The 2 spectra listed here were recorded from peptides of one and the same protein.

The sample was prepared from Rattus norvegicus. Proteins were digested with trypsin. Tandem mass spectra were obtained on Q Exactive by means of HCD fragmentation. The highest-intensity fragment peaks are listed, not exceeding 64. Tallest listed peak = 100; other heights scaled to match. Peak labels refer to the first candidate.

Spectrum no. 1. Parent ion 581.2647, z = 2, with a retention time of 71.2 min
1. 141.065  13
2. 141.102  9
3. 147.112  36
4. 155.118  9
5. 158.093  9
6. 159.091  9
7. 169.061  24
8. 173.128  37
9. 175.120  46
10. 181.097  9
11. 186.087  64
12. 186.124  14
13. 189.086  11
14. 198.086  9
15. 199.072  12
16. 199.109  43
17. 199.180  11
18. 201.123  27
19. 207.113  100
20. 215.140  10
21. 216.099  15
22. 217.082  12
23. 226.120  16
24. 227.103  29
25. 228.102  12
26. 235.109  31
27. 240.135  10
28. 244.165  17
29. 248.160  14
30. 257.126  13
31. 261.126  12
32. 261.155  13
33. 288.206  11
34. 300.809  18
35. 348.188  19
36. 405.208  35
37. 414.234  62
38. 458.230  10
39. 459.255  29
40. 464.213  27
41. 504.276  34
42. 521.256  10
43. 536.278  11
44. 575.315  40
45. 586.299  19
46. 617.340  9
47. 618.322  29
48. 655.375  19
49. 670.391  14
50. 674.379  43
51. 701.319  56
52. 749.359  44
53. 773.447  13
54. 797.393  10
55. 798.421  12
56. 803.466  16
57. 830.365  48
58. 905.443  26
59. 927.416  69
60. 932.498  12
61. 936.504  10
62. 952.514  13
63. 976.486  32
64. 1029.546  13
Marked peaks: 175.120 = y1 +R | 586.299 = y4 +FYT | 701.319 = y5 +D | 830.365 = y6 +E | 927.416 = y7 +P | 464.213 = y7^2 | 235.109 = b2 +AY | 158.093 = y1-NH3 | 207.113 = a2
Assignment: AYPEDFYTR
Confidence: confident

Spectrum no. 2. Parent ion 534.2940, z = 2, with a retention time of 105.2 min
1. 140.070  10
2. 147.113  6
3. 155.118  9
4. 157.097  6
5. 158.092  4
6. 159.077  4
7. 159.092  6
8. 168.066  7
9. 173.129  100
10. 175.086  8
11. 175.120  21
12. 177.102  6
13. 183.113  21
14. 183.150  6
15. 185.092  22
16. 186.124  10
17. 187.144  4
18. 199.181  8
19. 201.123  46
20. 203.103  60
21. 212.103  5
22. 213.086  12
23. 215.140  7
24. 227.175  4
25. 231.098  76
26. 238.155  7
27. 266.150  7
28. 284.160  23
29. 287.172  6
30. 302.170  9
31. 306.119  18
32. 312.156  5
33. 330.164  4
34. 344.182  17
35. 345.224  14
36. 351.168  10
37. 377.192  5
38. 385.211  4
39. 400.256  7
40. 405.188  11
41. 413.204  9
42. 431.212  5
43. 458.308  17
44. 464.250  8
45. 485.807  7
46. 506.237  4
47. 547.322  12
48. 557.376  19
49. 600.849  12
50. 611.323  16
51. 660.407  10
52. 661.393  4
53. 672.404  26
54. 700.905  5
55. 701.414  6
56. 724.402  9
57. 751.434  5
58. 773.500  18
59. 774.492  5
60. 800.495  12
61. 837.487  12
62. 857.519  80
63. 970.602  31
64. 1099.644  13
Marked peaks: 147.113 = y1 +K | 351.168 = y3 +GM[Oxidation] | 464.250 = y4 +L | 611.323 = y5 +F | 724.402 = y6 +L | 837.487 = y7 +L | 231.098 = b2 +TE | 344.182 = b3 +L | 287.172 = y3-CH4SO | 400.256 = y4-CH4SO | 547.322 = y5-CH4SO | 660.407 = y6-CH4SO | 213.086 = b2-H2O | 203.103 = a2
Assignment: TELLFLGM[Oxidation]K
Confidence: confident
Looks chimeric with: VTTVTEIGKDVIGLR (3+, m/z 534.31): 175.120 = y1 | 201.123 = b2 | 302.170 = b3 | 345.224 = y3 | 458.308 = y4 | 557.376 = y5 | 672.404 = y6 | 800.495 = y7 | 857.519 = y8 | 970.602 = y9 | 1099.644 = y10

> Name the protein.
Pipecolic acid and sarcosine oxidase (Pipox, F7EUG0).

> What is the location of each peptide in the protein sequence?
AYPEDFYTR (88-96), TELLFLGMK (120-128).

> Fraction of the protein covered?
18 of 420 residues; coverage 4%.